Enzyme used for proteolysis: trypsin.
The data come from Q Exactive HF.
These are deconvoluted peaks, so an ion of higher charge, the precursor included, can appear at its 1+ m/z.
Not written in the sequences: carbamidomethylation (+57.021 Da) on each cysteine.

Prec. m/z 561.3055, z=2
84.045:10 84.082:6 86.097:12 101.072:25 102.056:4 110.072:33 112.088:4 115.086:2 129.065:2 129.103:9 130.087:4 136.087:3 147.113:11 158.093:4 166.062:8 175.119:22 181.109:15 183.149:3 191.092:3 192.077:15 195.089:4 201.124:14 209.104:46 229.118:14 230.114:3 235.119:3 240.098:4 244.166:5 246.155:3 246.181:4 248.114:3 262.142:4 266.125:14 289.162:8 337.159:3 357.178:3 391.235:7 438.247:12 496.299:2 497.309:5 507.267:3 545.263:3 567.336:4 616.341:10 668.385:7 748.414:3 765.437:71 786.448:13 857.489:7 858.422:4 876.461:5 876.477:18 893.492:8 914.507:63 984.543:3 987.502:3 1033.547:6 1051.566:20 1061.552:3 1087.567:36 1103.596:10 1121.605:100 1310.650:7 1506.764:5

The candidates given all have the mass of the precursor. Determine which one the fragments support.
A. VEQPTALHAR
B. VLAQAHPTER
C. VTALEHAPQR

Option: A; peptide: VEQPTALHAR. How many b and y ions match? 10 for A, 1 for B and 2 for C.

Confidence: 0.99
Ion assignments:
* 84.045 = E-H2O immonium
* 86.097 = L/I immonium
* 101.072 = Q immonium
* 102.056 = E immonium
* 110.072 = H immonium
* 112.088 = R-NH3 immonium
* 158.093 = y1-NH3
* 175.119 = y1
* 201.124 = a2
* 229.118 = b2
* 246.155 = y2
* 357.178 = b3
* 438.247 = y8-H2O++
* 496.299 = y4
* 567.336 = y5
* 668.385 = y6
* 748.414 = y7-NH3
* 765.437 = y7
* 876.461 = b8
* 893.492 = y8
* 1121.605 = precursor